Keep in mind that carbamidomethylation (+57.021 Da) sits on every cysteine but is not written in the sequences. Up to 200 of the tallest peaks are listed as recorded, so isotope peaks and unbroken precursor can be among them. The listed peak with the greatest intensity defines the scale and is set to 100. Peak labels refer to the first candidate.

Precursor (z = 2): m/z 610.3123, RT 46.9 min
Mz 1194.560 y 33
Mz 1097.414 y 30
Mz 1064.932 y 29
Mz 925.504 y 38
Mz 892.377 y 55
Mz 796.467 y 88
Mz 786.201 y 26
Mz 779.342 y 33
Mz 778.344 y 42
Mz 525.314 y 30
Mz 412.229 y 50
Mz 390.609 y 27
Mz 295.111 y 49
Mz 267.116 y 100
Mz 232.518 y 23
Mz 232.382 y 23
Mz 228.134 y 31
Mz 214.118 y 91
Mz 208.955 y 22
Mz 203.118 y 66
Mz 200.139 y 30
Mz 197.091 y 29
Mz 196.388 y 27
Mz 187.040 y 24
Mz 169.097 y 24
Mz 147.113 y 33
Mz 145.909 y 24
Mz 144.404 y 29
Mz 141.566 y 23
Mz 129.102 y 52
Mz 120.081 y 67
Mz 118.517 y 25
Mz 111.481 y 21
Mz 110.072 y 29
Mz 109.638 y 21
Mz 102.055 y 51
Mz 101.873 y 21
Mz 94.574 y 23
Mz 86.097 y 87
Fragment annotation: 86.10 imm. L/I, 102.06 imm. E, 110.07 imm. H, 120.08 imm. F, 129.10 y1-18, 147.11 y1, 267.12 a2, 295.11 b2, 412.23 y3, 525.31 y4, 796.47 y7, 925.50 y8
Proposed peptides: {"M[Oxidation]FEGLTLHQK": "98%"}
PTMs: oxidation on M1; Calculated mass: 1218.6067 Da; Precursor mass error: +2.7 ppm; Intensity explained: 44%; Cleavages seen: 5 of 9; Protein: Glutathione S-transferase rho (LOC115579343, A0A671U158); Protein's organism: Sparus aurata; Measured neutral mass: 1218.610 Da; Order not fixed by the main ion series: M1-F2, G4-T6, H8-Q9

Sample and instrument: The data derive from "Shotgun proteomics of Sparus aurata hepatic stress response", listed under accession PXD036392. The sample originates from Sparus aurata. Sample conditions: material: liver; trial: hypoxia; time: 48 h. The peptides come from proteins digested with trypsin. The instrument used was Q Exactive.